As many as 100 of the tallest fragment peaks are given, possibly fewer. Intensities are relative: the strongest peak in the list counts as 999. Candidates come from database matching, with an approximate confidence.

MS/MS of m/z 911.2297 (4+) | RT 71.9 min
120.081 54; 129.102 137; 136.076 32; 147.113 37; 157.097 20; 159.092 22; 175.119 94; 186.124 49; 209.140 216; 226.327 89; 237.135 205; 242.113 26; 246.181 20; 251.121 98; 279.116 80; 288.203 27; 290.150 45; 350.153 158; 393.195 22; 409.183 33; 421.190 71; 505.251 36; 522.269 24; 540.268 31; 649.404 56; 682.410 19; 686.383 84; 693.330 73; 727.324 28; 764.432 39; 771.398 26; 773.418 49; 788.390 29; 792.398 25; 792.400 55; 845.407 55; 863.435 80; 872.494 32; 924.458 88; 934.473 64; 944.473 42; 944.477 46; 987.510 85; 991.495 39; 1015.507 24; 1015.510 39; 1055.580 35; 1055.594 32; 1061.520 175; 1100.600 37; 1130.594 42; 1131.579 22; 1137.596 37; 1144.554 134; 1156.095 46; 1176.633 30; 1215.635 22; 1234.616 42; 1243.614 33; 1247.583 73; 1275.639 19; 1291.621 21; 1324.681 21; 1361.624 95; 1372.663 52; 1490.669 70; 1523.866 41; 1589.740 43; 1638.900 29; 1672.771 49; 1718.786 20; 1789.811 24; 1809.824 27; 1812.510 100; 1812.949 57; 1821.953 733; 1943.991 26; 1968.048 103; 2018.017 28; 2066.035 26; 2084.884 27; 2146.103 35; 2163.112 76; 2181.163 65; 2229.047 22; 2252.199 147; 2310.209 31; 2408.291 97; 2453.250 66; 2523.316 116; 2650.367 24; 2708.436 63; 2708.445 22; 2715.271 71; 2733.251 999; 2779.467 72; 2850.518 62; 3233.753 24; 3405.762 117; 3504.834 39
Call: HVGDLGNVAAGKDGVANVSIEDRVISLSGEHSIIGR
Estimated confidence: 99%
Competing matches: none
Chemical formula: C154H257N49O53
Calculated monoisotopic mass: 3640.8921 Da
Intensity explained: 29%
Measured neutral mass: 3640.890 Da
Order taken from the database: G3-D4, G14-V15, S19-E21, R23-E30, H31-I34
Peak identities:
- 175.119: y1
- 209.140: a2
- 237.135: b2
- 290.150: b6++
- 409.183: b4
- 522.269: b5
- 693.330: b7
- 788.390: b17++
- 792.400: b8
- 863.435: b9
- 934.473: b10
- 987.510: b30+++
- 991.495: b11
- 1137.596: b34+++
- 1234.616: b13
- 1523.866: y14
- 1638.900: y15
- 1968.048: y18
- 2181.163: y20
- 2252.199: y21
- 2408.291: y23
- 2523.316: y24
- 2708.436: y26
- 2779.467: y27
- 2850.518: y28
- 3233.753: y32
- 3405.762: y34
- 3504.834: y35
Probable co-eluting peptide: GRQYPWGVAEVENGEHC[+57.0215]DFTILR/3 at m/z 911.76, with y2 288.203, b4 505.251, y5 649.404, y6 764.432, b7 845.407, y7 924.458, b8 944.473, b9 1015.510, y8 1061.520, b10 1144.554, b11 1243.614, y10 1247.583, y11 1361.624, b12 1372.663, y12 1490.669, y13 1589.740, b15 1672.771, y14 1718.786, y15 1789.811, b16 1809.824, b18 2084.884, y19 2229.047

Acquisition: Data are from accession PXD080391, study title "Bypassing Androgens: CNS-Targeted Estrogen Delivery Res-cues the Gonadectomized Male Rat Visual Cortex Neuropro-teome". Taxon: Rattus norvegicus. Sample details: strain: Brown Norway; material: visual cortex; treatment: orchiectomy. Cleavage enzyme: trypsin. For these measurements the instrument was Orbitrap Exploris 480.